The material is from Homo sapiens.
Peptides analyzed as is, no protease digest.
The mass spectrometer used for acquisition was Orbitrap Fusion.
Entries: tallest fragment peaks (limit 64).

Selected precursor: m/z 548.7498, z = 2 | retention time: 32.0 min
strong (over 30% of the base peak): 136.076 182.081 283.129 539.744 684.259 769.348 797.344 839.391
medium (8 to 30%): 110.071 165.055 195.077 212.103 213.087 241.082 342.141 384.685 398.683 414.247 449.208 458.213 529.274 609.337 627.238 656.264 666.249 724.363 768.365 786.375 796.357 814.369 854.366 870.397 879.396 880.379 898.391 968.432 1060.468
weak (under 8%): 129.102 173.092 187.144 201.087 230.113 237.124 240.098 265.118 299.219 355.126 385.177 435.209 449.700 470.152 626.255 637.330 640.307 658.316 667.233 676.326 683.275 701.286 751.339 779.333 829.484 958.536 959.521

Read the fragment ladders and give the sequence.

Taking the precursor at m/z 548.7498 with its charge of 2+, we get a neutral mass of 1095.485 Da.

y ions, from the C-terminus, starting at water plus a proton (19.018):
y1 182.081: +163.063 = Y
y2 283.129: +101.048 = T
y(n) 609.337: +326.208 = residues left unassigned
y(n) 724.363: +115.026 = D
y(n) 839.391: +115.028 = D
y(n) 968.432: +129.041 = E
Final y -> MH+: 128.06 = Q

Here is the b series, read from the N-terminus and starting from a proton (1.007):
b(n) 701.286: +700.279 = residues left unassigned
b(n) 814.369: +113.083 = L/I
Final b -> MH+ less water: 264.11 = maybe T + Y; order not shown

From b 701.286, y 609.337 and the neutral mass: 213.12 = maybe G + R, or N + V; order not shown

These steps get as far as QEDD[213.12]LTY, leaving the gaps open. I and L are not distinguished.

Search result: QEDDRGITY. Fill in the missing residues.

213.12: RG, 213.123 by calculation
The peptide's calculated mass is 1095.483 Da.

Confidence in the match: 99%
Assignments: precursor-H2O++ at 539.744 | y(7) at 839.391 | b(6)-NH3 at 684.259 | b(7)-NH3 at 797.344 | y(1) at 182.081 | imm(Y) at 136.076 | y(2) at 283.129 | y(8) at 968.432 | y(6) at 724.363 | b(8)++ at 458.213 | b(5)-NH3 at 627.238 | a(7) at 786.375 | b(8)-NH3 at 898.391 | b(8)-H2O++ at 449.208 | b(7)-H2O++ at 398.683 | y(5) at 609.337 | b(6)-H2O++ at 342.141 | b(2)-NH3 at 241.082 | b(7) at 814.369 | b(7)-H2O at 796.357 | b(8)-NH3++ at 449.700 | b(6)-H2O at 683.275 | y(2)-H2O at 265.118 | a(2) at 230.113 | b(6) at 701.286 | b(4)-H2O at 470.152 | b(5)-H2O at 626.255 | b(2)-H2O at 240.098 | b(3)-H2O at 355.126